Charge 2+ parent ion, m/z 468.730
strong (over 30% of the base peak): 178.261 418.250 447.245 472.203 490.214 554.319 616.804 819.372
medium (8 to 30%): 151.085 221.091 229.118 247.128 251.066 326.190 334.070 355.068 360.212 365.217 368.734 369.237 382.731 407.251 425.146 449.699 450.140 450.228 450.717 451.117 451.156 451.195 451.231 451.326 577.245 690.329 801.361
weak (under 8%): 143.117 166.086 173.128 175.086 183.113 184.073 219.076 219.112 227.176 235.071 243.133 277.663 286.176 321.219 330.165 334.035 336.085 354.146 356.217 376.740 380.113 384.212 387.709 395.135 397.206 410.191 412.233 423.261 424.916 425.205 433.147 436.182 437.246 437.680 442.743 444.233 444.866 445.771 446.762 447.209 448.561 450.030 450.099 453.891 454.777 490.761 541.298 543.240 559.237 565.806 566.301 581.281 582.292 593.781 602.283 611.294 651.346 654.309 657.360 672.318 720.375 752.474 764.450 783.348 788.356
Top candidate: DTSSVSLEV, 0.99
Elemental formula: C38H65N9O18; Intensity explained: 37%; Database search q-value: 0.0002; Taxon: Homo sapiens; Measured neutral mass: 935.445 Da; Order not shown by the fragments: D1-T2, S3-V5
Fragment assignments:
* 447.245 = y4+
* 490.214 = b5+
* 819.372 = b8+
* 472.203 = b5-H2O+
* 577.245 = b6+
* 229.118 = y2-H2O+
* 801.361 = b8-H2O+
* 690.329 = b7+
* 360.212 = y3+
* 247.128 = y2+
* 672.318 = b7-H2O+
* 720.375 = y7+
* 330.165 = internal-SLE
* 559.237 = b6-H2O+

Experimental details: Taxon: Homo sapiens. Conditions of this sample: material: brain tumor tissue; clinical group: medulloblastoma; extract: HLA class I immunoprecipitation (W6/32). Protease treatment was omitted before the peptides were measured. Measured on Orbitrap Fusion Lumos (CID).